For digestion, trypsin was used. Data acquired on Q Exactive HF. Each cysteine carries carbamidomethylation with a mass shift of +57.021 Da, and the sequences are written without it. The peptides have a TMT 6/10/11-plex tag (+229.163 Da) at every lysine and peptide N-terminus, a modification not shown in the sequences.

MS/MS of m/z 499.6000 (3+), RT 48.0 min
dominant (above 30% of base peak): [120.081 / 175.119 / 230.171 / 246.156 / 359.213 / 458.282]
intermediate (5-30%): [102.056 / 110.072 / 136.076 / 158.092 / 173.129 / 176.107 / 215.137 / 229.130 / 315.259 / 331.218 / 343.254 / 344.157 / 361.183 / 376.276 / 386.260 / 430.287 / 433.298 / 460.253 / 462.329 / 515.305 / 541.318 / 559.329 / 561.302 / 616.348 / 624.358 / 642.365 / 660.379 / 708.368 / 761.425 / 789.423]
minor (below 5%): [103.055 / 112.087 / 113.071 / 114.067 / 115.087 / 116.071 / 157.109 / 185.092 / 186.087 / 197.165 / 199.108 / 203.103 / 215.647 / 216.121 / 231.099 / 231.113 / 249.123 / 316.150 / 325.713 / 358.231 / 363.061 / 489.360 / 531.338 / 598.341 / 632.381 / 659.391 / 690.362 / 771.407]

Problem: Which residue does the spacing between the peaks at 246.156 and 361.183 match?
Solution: The match is aspartate (D): gap 115.027, residue mass 115.027.

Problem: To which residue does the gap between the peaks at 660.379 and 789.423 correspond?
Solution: It works out to 129.044, which fits glutamate (E) (residue mass 129.043).

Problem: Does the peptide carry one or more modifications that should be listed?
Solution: No reportable modification.

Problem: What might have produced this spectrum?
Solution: EVTTEFTVDAR
Assignment confidence: 99%

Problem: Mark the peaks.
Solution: [(175.12, "y1 +R"), (246.16, "y2 +A"), (361.18, "y3 +D"), (460.25, "y4 +V"), (561.30, "y5 +T"), (708.37, "y6 +F"), (359.21, "b1 +E"), (458.28, "b2 +V"), (559.33, "b3 +T"), (660.38, "b4 +T"), (789.42, "b5 +E"), (157.11, "y1-H2O"), (158.09, "y1-NH3"), (229.13, "y2-NH3"), (344.16, "y3-NH3"), (690.36, "y6-H2O"), (541.32, "b3-H2O"), (642.37, "b4-H2O"), (771.41, "b5-H2O"), (331.22, "a1"), (430.29, "a2"), (531.34, "a3"), (632.38, "a4"), (761.43, "a5"), (185.09, "TT-H2O internal"), (203.10, "TT internal"), (231.10, "TE internal"), (231.11, "FT-H2O internal"), (249.12, "FT internal"), (316.15, "TVD internal"), (102.06, "immonium E"), (112.09, "immonium R-NH3"), (120.08, "immonium F"), (230.17, "tag ion")]

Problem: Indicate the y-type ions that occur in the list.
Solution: y1, y2, y3, y4, y5 and y6.

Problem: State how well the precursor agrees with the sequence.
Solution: m/z calculated: 499.5980. Resulting error: +4.0 ppm.

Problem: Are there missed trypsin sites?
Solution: None present.